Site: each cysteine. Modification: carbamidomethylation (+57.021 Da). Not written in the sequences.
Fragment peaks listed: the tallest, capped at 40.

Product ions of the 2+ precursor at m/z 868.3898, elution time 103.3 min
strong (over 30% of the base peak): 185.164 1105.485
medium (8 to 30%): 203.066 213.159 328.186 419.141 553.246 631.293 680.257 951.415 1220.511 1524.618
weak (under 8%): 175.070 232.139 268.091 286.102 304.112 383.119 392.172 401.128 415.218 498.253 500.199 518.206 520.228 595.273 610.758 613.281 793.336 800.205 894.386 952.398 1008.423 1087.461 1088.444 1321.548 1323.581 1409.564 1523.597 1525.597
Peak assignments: y2 232.14, y3 392.17, y4 520.23, y5 680.26, y6 793.34, y7 894.39, y8 951.42, y9 1008.42, y10 1105.49, y10^2 553.25, y11 1220.51, y11^2 610.76, y12 1321.55, y14 1523.60, b2 213.16, b3 328.19, b4 415.22, b6 631.29, y10-H2O 1087.46, y10-NH3 1088.44, b5-H2O 498.25, b6-H2O 613.28, a2 185.16, DS-CO internal 175.07, DS internal 203.07, DST-H2O internal 286.10, DST internal 304.11, DSTD internal 419.14
Sequence: IVDSTDPGGTLCQCGR (99%)
Molecular formula: C68H114N22O27S2
Calculated mass: 1734.7665 Da
Precursor mass error: -0.8 ppm
Source protein: Transient receptor potential cation channel subfamily M member 4 (TRPM4, Q8TD43)
Residues: 24-39

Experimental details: Sample from Homo sapiens. The sample: fraction: 02. MS/MS fragmentation: HCD.